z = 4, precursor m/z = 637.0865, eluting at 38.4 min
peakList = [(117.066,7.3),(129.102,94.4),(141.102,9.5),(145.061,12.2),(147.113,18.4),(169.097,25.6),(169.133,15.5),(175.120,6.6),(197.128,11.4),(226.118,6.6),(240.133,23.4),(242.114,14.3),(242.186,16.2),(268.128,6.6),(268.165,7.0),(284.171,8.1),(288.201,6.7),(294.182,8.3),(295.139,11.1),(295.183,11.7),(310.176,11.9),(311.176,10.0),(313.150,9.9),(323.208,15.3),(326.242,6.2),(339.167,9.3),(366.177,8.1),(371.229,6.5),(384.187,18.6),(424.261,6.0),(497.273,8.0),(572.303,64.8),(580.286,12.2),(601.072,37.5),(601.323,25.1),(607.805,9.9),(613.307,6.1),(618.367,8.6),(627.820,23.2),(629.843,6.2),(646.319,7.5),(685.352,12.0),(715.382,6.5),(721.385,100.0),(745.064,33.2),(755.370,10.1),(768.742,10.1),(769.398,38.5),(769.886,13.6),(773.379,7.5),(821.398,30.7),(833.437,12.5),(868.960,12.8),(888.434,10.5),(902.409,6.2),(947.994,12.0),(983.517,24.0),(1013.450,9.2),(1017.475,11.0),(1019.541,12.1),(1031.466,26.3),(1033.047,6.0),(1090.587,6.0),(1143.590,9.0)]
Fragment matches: 147.11 is y1 | 821.40 is y8 | 1143.59 is y11 | 572.30 is y11++ | 685.35 is y13++ | 769.40 is y15++ | 833.44 is y16++ | 868.96 is y17++ | 947.99 is y19++ | 983.52 is y20++ | 1033.05 is y21++ | 721.39 is y22+++ | 745.06 is y23+++ | 768.74 is y24+++ | 601.07 is y25++++ | 145.06 is b2 | 242.11 is b3 | 313.15 is b4 | 384.19 is b5 | 129.10 is y1-H2O | 627.82 is y12-H2O++ | 295.14 is b4-H2O | 366.18 is b5-H2O | 117.07 is a2 | 141.10 is int(PA-CO) | 169.10 is int(PA) | 169.13 is int(PV-CO) | 197.13 is int(PV) | 226.12 is int(GPA) | 240.13 is int(PAA) | 268.17 is int(APV) | 323.21 is int(PPK) | 497.27 is int(PVASAA) | 601.32 is y25++++ isotope
Putative peptide: SGPAAPVASAAKPAPEPPKPTSSSSQK
Estimated confidence: secure
Not ruled out: nothing close
Modified residues: none | Formula: C110H181N31O38 | Monoisotopic mass: 2544.3184 Da | Explained intensity: 73% | Bond coverage: 14 of 26 | Neutral mass: 2544.317 Da | Residues whose order the peaks leave open: S1-G2, S9-A10, P13-A14, P15-E16, P17-K19, P20-Q26

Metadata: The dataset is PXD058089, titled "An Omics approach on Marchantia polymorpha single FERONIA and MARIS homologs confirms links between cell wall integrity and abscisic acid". The sample material stems from Marchantia polymorpha. Sample details: run type: fraction series; material: thallus with rhizoids; pooled conditions: Tak-1, Tak-2, Mpfer-1, Mpmri-1; extract: strong cation exchange fractionation; fraction: SCX fraction 7. The proteins had been digested by trypsin. Fragmentation: HCD; instrument: Q Exactive Plus.